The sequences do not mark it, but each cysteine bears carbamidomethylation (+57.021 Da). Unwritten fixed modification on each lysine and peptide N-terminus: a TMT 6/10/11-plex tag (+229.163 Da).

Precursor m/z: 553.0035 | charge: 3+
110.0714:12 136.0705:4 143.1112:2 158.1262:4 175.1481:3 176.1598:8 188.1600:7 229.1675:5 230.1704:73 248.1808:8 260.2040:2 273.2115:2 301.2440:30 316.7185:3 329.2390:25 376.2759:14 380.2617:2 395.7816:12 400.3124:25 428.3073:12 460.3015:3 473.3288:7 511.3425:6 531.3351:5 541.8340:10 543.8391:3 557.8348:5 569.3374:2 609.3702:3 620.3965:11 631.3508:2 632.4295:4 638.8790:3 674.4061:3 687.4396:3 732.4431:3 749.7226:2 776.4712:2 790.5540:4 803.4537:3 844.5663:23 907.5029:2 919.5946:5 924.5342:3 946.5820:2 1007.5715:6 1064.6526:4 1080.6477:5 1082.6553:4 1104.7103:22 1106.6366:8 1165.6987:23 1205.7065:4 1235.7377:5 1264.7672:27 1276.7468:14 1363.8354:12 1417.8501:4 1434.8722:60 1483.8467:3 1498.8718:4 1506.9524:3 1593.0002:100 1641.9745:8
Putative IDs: {"VVM[+15.9949]YEGKK": 0.99}
Chemical formula: C67[13C]12H132N13[15N]3O19S
Calculated monoisotopic mass: 1655.9889 Da
Error: -0.1 ppm
Explained intensity: 41%
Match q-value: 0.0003
Protein match: Thrombospondin-1 (THBS1, P07996)
Protein positions: 1123-1130
Protein's organism: Homo sapiens
Precursor neutral mass: 1655.989 Da
Annotation: y1 +K 376.2759 | y3 +GK 790.5540 | y3++ 395.7816 | y4 +E 919.5946 | y4++ 460.3015 | y5 +Y 1082.6553 | y5++ 541.8340 | b1 +V 329.2390 | b2 +V 428.3073 | y5-H2O 1064.6526 | y6-CH4SO 1165.6987 | y7-CH4SO 1264.7672 | b3-CH4SO 511.3425 | b4-CH4SO 674.4061 | b5-CH4SO 803.4537 | a1 301.2440 | a2 400.3124 | tag ion 230.1704

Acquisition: Sample organism: Homo sapiens. Conditions of this sample: material: secretome (cell culture supernatant). For digestion, trypsin was used. Instrument = Q Exactive.